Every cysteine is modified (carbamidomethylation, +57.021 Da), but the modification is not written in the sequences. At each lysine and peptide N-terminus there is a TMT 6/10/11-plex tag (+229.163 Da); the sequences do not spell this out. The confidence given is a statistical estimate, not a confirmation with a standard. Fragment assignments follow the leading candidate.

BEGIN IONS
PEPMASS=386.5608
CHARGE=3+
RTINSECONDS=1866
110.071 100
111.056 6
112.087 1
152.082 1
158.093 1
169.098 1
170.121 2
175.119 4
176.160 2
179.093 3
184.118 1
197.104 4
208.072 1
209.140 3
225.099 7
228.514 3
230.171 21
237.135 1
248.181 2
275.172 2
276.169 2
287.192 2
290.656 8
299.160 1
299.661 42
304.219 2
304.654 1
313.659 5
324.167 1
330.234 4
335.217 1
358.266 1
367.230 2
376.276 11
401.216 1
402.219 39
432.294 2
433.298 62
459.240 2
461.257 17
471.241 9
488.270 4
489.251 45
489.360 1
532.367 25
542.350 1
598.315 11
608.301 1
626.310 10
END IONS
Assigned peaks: imm H at 110.071, SH-CO internal at 197.104, HV-CO internal at 209.140, SH internal at 225.099, tag ion at 230.171, HV internal at 237.135, b1 at 287.192, b4-H2O++ at 304.654, b4++ at 313.659, SHV internal at 324.167, y4++ at 335.217, y1-H2O at 358.266, y1 at 376.276, b2 at 402.219, y2 at 433.298, a3 at 461.257, b3-H2O at 471.241, b3 at 489.251, y3 at 532.367, a4 at 598.315, b4-H2O at 608.301, b4 at 626.310
ID: GDSHVGK 99%
Modifications: only the fixed ones | Calculated monoisotopic mass: 1156.6606 Da | Precursor mass error: -0.0 ppm | Matched intensity: 79% | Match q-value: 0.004 | Protein match: Heat shock protein 60, mitochondrial (HSP60, P19882) | Protein positions: 175-181 | Species: Saccharomyces cerevisiae | Observed mass: 1156.661 Da | Termini: one end was not made by the enzyme | Order taken from the database: none

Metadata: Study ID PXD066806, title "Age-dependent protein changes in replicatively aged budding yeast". Species sampled: Saccharomyces cerevisiae. Sample details: strain: BY4743 (diploid); material: isolated nuclei. Digestion protease: trypsin. The instrument was Q Exactive.